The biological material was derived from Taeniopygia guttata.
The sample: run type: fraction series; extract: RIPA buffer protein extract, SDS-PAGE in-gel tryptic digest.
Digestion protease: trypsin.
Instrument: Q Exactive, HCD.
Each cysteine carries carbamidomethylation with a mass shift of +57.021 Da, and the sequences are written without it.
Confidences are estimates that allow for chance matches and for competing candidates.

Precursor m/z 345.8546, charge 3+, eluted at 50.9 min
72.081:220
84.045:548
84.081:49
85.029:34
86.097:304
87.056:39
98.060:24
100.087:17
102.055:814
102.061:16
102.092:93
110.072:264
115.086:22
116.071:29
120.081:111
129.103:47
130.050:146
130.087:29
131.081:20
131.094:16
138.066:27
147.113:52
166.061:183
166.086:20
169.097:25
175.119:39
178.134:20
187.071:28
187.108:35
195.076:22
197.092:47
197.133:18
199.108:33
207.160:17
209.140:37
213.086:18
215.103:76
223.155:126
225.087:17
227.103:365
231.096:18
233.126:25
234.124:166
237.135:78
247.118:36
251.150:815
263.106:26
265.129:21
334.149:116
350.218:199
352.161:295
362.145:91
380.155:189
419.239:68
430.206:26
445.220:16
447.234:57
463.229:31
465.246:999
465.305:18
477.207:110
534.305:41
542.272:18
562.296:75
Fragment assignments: nothing assigned
Best match: no reliable match